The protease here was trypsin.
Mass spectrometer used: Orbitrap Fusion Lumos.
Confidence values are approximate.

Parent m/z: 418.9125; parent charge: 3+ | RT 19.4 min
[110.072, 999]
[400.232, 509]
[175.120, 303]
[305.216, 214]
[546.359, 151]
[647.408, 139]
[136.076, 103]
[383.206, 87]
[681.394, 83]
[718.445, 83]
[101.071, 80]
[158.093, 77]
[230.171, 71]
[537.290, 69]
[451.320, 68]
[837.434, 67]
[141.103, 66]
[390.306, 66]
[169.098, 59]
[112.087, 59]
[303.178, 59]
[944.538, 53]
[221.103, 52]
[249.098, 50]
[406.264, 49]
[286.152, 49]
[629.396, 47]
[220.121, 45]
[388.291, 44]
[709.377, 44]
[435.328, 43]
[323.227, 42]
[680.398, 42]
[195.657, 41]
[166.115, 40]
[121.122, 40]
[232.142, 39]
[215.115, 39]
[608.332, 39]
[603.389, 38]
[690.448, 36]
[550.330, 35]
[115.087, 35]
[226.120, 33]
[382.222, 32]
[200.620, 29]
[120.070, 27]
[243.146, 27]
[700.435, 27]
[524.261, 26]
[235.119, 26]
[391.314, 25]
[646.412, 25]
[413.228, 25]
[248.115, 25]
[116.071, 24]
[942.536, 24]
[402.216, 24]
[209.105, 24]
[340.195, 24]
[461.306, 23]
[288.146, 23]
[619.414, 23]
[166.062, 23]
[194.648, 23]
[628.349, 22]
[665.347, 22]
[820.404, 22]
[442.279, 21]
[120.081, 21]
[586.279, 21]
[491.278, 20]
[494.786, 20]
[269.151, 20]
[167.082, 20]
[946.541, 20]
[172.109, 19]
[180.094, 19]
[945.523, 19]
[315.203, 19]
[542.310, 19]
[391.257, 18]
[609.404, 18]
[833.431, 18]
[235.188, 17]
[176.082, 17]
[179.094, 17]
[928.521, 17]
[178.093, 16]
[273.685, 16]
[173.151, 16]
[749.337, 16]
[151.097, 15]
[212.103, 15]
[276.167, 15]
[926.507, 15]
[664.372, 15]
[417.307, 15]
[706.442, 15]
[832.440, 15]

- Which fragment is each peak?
  y(1): 175.120
y(2): 232.142
y(3): 303.178
y(4): 400.232
y(4)++: 200.620
y(5): 537.290
y(5)++: 269.151
y(6): 608.332
y(7): 709.377
y(8): 837.434
b(2): 546.359
b(3): 647.408
b(4): 718.445
y(1)-NH3: 158.093
y(2)-NH3: 215.115
y(3)-NH3: 286.152
y(4)-H2O: 382.222
y(4)-NH3: 383.206
y(8)-NH3: 820.404
b(3)-H2O: 629.396
b(4)-H2O: 700.435
a(1): 390.306
a(3): 619.414
a(4): 690.448
int. PA-CO: 141.103
int. PA: 169.098
int. AH: 209.105
int. PAG: 226.120
int. HP: 235.119
Q immonium: 101.071
H immonium: 110.072
R-NH3 immonium: 112.087
tag ion: 305.216

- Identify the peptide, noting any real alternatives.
  [+304.2071]-IQTAHPAGR
Match probability: 90%